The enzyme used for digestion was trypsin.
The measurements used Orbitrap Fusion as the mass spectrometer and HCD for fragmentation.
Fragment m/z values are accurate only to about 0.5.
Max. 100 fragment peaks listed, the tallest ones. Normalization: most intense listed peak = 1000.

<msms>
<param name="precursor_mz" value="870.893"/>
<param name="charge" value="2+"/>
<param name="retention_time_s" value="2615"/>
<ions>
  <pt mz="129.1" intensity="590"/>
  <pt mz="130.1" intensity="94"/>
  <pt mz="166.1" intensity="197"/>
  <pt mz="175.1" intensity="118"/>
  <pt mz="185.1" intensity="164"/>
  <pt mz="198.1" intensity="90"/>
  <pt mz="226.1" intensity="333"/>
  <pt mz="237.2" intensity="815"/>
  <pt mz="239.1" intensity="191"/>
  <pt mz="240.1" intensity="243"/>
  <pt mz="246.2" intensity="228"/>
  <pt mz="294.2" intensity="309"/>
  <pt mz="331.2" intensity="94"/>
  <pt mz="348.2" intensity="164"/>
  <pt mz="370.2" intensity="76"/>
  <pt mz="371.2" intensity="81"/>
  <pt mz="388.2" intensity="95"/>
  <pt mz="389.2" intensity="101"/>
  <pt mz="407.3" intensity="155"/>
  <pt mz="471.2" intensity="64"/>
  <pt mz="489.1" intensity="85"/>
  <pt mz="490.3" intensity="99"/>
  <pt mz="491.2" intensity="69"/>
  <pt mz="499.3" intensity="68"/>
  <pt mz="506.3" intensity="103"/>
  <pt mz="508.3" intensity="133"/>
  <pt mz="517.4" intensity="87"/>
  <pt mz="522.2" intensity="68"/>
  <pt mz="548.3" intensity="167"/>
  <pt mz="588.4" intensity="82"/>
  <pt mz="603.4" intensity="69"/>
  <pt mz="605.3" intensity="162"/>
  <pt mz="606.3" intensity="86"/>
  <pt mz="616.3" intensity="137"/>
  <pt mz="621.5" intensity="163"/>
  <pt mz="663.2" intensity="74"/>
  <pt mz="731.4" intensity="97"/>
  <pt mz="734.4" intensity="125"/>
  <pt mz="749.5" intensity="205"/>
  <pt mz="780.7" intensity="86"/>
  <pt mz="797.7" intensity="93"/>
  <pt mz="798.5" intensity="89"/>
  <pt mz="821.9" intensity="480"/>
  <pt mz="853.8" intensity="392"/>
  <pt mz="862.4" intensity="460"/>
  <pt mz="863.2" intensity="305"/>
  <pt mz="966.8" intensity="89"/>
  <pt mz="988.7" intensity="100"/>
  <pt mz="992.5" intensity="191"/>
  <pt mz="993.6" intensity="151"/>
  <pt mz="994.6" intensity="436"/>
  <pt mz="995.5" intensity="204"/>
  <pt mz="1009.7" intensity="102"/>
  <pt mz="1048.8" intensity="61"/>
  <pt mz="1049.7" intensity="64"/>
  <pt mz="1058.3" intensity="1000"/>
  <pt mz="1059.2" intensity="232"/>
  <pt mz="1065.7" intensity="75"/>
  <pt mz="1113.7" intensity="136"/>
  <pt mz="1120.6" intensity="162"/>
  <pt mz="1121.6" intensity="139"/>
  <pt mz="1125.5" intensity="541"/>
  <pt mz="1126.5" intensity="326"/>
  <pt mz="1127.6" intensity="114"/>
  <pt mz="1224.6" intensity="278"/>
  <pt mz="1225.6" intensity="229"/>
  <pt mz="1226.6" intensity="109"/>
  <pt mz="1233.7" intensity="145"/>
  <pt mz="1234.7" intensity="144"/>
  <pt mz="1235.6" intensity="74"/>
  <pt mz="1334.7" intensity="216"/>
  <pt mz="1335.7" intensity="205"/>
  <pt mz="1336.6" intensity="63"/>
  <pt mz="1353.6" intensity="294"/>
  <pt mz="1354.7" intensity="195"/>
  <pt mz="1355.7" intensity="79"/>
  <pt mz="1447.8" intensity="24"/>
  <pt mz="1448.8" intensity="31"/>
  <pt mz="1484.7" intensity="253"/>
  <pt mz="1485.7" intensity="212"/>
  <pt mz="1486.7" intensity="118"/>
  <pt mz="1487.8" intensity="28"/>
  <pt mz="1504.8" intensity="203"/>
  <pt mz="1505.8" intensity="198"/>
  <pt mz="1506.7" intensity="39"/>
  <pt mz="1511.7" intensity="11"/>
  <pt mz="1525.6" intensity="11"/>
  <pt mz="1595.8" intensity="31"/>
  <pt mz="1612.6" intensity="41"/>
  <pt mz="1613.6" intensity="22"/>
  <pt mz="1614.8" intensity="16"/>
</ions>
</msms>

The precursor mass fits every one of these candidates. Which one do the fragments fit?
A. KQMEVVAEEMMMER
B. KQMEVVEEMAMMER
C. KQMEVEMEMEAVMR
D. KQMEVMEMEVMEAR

D, which is KQMEVMEMEVMEAR. The b and y ion matches total 10 for A, 10 for B, 11 for C and 15 for D.

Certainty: 99%
Marked peaks:
1125.5 → y9
862.4 → p-H2O 2+
994.6 → y8
1126.5 → y9 isotope
1353.6 → y11
1224.6 → y10
1484.7 → y12
240.1 → b2-NH3
1225.6 → y10 isotope
246.2 → y2
1485.7 → y12 isotope
995.5 → y8 isotope
1354.7 → y11 isotope
239.1 → b2-H2O
605.3 → y5
616.3 → b5
734.4 → y6
175.1 → y1
506.3 → y4
388.2 → b3
517.4 → b4
606.3 → y5 isotope
588.4 → a5 or y5-NH3
371.2 → b3-NH3
370.2 → b3-H2O
1235.6 → b10
499.3 → b4-H2O
1612.6 → y13
1595.8 → y13-NH3
1613.6 → y13 isotope